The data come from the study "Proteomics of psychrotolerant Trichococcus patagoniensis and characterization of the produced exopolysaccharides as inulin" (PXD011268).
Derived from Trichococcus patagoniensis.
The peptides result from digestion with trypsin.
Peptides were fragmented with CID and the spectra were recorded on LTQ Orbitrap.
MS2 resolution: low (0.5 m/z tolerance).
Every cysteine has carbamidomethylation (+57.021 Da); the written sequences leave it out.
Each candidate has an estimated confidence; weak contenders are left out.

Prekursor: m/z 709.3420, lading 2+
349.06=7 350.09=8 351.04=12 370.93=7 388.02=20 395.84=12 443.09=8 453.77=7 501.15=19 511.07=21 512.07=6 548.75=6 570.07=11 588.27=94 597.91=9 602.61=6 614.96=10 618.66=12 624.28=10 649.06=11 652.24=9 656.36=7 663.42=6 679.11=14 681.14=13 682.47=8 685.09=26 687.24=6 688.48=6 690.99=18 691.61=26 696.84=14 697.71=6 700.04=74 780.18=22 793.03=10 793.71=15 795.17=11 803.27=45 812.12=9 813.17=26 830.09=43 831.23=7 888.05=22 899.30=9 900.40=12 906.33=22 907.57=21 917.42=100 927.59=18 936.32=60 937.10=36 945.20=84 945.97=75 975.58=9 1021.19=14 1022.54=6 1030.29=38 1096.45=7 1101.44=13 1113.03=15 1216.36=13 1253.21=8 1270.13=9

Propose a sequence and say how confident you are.
NSDAINSQPWGTK [0.99]

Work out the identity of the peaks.
588.27 is y5; 803.27 is y7; 917.42 is y8; 1030.29 is y9; 1101.44 is y10; 1216.36 is y11; 652.24 is y12++; 388.02 is b4; 501.15 is b5; 614.96 is b6; 830.09 is b8; 370.93 is b4-NH3; 685.09 is b7-NH3; 812.12 is b8-H2O; 813.17 is b8-NH3; 1096.45 is b10-NH3; 899.30 is y8-H2O or a9; 700.04 is precursor-H2O++; 831.23 is b8 isotope

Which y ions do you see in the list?
y5, y7, y8, y9, y10, y11 and y12.

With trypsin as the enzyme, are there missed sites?
No site was missed.

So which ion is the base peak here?
The m/z 917.42 peak is y8, meaning the last 8 residues (NSQPWGTK), charge 1+.

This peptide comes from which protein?
N-acetylmuramoyl-L-alanine amidase (C8U37_102149, A0A2T5IQF5), residues 316 to 328.